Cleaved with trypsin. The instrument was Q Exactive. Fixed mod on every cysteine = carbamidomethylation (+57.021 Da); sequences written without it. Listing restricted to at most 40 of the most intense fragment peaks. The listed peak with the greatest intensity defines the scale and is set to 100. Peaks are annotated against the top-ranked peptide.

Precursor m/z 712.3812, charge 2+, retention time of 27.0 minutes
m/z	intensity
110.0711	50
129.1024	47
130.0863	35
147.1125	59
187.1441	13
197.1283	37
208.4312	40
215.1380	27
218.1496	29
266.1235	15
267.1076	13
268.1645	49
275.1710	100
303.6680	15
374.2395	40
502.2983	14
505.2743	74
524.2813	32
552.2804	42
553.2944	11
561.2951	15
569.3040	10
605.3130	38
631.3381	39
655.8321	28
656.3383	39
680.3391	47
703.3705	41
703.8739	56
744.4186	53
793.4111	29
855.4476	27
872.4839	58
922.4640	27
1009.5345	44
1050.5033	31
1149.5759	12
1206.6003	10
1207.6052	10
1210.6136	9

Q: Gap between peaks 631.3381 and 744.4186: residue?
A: They sit 113.0805 apart, and that matches leucine or isoleucine (L/I) (residue mass 113.0841).

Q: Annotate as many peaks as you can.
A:
147.1125: y1 +K
218.1496: y2 +A
275.1710: y3 +G
374.2395: y4 +V
502.2983: y5 +Q
631.3381: y6 +E
744.4186: y7 +I
872.4839: y8 +Q
1009.5345: y9 +H
505.2743: y9++
605.3130: y11++ +AE
655.8321: y12++ +T
215.1380: b2 +LT
552.2804: b5 +AEH
680.3391: b6 +Q
793.4111: b7 +I
922.4640: b8 +E
1050.5033: b9 +Q
1149.5759: b10 +V
1206.6003: b11 +G
129.1024: y1-H2O
130.0863: y1-NH3
855.4476: y8-NH3
197.1283: b2-H2O
268.1645: b3-H2O
187.1441: a2
524.2813: a5
703.3705: parent-H2O++
703.8739: parent-NH3++
266.1235: internal-HQ
267.1076: internal-EH
110.0711: imm. H
656.3383: y12++ 13C
1207.6052: b11 13C

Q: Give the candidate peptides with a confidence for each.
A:
- LTAEHQIEQVGAK (high)

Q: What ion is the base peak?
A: For m/z 275.1710, the assignment is y3: the last 3 residues (GAK), charge 1+.

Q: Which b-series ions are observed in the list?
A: b2, b5, b6, b7, b8, b9, b10 and b11.

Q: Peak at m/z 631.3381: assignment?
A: The peak at m/z 631.3381 is assigned to y6, which represents the last 6 residues (EQVGAK), charge 1+.

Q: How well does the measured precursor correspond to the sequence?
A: The error is +0.8 ppm, given a calculated m/z of 712.3806.